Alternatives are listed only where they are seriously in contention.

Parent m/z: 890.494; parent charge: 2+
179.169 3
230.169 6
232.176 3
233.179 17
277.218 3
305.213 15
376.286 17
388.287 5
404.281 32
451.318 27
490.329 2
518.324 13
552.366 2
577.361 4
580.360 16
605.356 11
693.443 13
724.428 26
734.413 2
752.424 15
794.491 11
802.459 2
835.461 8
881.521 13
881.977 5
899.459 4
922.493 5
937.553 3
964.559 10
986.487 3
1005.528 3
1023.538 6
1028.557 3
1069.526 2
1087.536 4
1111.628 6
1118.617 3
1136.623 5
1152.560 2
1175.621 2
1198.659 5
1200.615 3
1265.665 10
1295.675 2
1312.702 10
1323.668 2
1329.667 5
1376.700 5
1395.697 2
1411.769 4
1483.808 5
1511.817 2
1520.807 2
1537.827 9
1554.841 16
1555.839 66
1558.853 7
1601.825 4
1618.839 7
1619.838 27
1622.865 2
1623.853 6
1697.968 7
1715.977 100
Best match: (+304.21)-VNSFM(+15.99)STLEK(+304.21) - 99%
Calculated monoisotopic mass: 1778.9734 Da; Intensity explained: 50%; Backbone bonds with an ion: 9 of 9; Protein: Apolipoprotein A-IV (Apoa4, P06728); Residues: 351-360; Organism: Mus musculus
Peaks accounted for:
179.169 3 unassigned
230.169 6 unassigned
232.176 3 unassigned
233.179 17 unassigned
277.218 3 unassigned
305.213 15 cleaved tag
376.286 17 a1
388.287 5 unassigned
404.281 32 b1
451.318 27 y1
490.329 2 a2
518.324 13 b2
552.366 2 unassigned
577.361 4 a3
580.360 16 y2
605.356 11 b3
693.443 13 y3
724.428 26 a4
734.413 2 b4-18
752.424 15 b4
794.491 11 y4
802.459 2 unassigned
835.461 8 b5-64
881.521 13 y5
881.977 5 parent-17(2+)
899.459 4 b5
922.493 5 b6-64
937.553 3 unassigned
964.559 10 y6-64
986.487 3 b6
1005.528 3 unassigned
1023.538 6 b7-64
1028.557 3 y6
1069.526 2 b7-18
1087.536 4 b7
1111.628 6 y7-64
1118.617 3 unassigned
1136.623 5 b8-64
1152.560 2 unassigned
1175.621 2 y7
1198.659 5 y8-64
1200.615 3 b8
1265.665 10 b9-64
1295.675 2 unassigned
1312.702 10 y9-64
1323.668 2 unassigned
1329.667 5 b9
1376.700 5 y9
1395.697 2 unassigned
1411.769 4 unassigned
1483.808 5 unassigned
1511.817 2 unassigned
1520.807 2 unassigned
1537.827 9 unassigned
1554.841 16 unassigned
1555.839 66 unassigned
1558.853 7 unassigned
1601.825 4 unassigned
1618.839 7 unassigned
1619.838 27 unassigned
1622.865 2 unassigned
1623.853 6 unassigned
1697.968 7 unassigned
1715.977 100 unassigned

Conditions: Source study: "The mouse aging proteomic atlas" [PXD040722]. The sample comes from Mus musculus. Experimental condition: strain: C57BL/6J; genotype: wild type; mixed in run: ages 6, 15, 24 and 30 months. The digest was prepared with trypsin. The data come from Orbitrap Fusion Lumos.